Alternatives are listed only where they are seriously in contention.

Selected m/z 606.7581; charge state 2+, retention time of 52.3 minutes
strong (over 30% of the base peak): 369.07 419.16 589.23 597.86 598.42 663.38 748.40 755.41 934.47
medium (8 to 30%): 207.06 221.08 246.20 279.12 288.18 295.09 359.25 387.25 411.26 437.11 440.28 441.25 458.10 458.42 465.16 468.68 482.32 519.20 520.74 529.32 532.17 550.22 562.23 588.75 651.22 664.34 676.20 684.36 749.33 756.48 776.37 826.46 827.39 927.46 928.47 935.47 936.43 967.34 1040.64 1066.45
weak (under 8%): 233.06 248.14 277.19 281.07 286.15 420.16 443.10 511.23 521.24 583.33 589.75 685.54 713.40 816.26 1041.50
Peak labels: y2 at 246.20 | b2 at 279.12 | a4 at 437.11 | b4 at 465.16 | y5 at 562.23 | prec-H2O^2 at 597.86 | b5 at 651.22 | y6 at 748.40 | y6 isotope at 749.33 | y8 at 934.47 | y8 isotope at 935.47 | b8 at 967.34 | b9 at 1066.45
Leading candidate: YDGEWSNDVK (confidence 0.99)
Modifications: none
Formula: C53H73N13O20
Intensity explained: 27%
Protein match: Uncharacterized protein (AB1Y20_017240, A0AB34ICK9)
Taxon: Prymnesium parvum
Observed mass: 1211.502 Da
Stretches of unproven order: Y1-D2, G3-E4, S6-D8

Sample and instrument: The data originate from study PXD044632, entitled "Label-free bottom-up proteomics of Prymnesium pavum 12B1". Sample source (organism): Prymnesium parvum. Sample details: strain: 12B1; material: lyophilized cell pellet; extract: tryptic peptides (urea/SDS lysate). The proteins were cleaved with trypsin. Recorded with CID fragmentation (instrument: Orbitrap Fusion). Expect fragment mass errors of up to 0.5 m/z.